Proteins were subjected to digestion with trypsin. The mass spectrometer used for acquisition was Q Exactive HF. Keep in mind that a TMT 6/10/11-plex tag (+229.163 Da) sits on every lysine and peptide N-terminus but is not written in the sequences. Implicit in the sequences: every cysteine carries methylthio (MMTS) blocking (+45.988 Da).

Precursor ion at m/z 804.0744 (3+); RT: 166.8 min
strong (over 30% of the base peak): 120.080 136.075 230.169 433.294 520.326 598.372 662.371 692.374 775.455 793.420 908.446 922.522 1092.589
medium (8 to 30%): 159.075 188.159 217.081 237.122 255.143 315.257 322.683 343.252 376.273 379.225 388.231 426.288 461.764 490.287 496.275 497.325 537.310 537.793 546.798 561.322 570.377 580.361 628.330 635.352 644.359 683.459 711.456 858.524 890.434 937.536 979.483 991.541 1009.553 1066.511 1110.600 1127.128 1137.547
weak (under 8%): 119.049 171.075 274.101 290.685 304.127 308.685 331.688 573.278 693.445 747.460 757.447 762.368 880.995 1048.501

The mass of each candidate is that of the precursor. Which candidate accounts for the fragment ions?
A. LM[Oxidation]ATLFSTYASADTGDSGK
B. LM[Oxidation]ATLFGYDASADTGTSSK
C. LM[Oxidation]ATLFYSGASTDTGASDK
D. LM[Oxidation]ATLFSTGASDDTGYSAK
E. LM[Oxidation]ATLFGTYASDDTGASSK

It is A, LM[Oxidation]ATLFSTYASADTGDSGK. The number of matched b and y ions is 18 for A, 7 for B, 7 for C, 9 for D and 7 for E.

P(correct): 0.99
Peak labels: immonium Y 136.08; b5 775.46; immonium F 120.08; tag ion 230.17; y3 520.33; y5 692.37; b4 662.37; y7 908.45; y2 433.29; b8-H2O 1092.59; y6 793.42; b6 922.52; b4-CH4SO 598.37; b1 343.25; y9 1066.51; y4 635.35; b8 1110.60; y8 979.48; b2 490.29; a1 315.26; b3-CH4SO 497.33; b5-CH4SO 711.46; b4-H2O 644.36; b7 1009.55; y1 376.27; b3 561.32; b2-CH4SO 426.29; b7-H2O 991.54; y10 1137.55; internal-DT 217.08; b6-CH4SO 858.52; y7-H2O 890.43; internal-AS 159.08; y9-H2O 1048.50; internal-SAD 274.10; a5 747.46; b5-H2O 757.45